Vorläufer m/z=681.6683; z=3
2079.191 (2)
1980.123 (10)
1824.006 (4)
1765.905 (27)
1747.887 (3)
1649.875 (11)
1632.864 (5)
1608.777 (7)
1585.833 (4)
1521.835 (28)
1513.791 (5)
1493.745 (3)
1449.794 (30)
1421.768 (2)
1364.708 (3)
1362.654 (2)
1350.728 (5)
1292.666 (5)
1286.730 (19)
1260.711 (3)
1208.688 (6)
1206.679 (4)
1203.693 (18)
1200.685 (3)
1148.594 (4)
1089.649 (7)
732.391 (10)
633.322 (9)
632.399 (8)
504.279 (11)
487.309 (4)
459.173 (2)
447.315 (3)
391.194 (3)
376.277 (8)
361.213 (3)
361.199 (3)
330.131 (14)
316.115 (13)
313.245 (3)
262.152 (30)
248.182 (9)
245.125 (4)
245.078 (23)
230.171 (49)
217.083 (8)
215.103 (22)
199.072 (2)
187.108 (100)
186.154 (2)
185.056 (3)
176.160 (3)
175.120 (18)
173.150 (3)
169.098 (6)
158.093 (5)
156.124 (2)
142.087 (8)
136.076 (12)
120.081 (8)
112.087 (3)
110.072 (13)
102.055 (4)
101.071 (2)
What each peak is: y1 at 175.120, y2 at 262.152, y3 at 391.194, y4 at 504.279, y5 at 633.322, y6 at 732.391, y7 at 1089.649, y8 at 1203.693, y9 at 1350.728, y10 at 1513.791, b2 at 215.103, b3 at 330.131, b4 at 459.173, y1-NH3 at 158.093, y2-NH3 at 245.125, y9-CH4SO at 1286.730, y10-CH4SO at 1449.794, y12-CH4SO at 1649.875, a2 at 187.108, int ES-H2O at 199.072, int ES at 217.083, int DE at 245.078, int DEA at 316.115, imm E at 102.055, imm R-NH3 at 112.087, imm Y at 136.076, intact tag at 230.171
ID: DVDEAYM[+15.9949]NK[+229.1629]VELESR, probability 0.99
Modifications: oxidation on M7 and a TMT 6/10/11-plex tag on K9 | Molecular formula: C83[13C]4H140N21[15N]O32S | Precursor mass error: +0.1 ppm | Cleavages seen: 13 of 14 | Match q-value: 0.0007 | Protein: Keratin, type II cytoskeletal 8 (KRT8, P05787)

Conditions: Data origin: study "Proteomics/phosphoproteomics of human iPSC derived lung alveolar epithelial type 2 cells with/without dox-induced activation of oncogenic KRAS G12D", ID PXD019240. Source organism: Homo sapiens. Sample conditions: strain: iPSC line with NKX2-1 GFP and SFTPC tdTomato reporters; material: iPSC-derived alveolar epithelial type 2 cells; genotype: doxycycline-inducible KRAS G12D in AAVS1; extract: whole proteome; tmt mix: doxycycline vs vehicle. Cleaved with trypsin. MS/MS acquired on Q Exactive HF-X. The peak lists were processed by MaxQuant, which moves fragments of known charge to their 1+ m/z.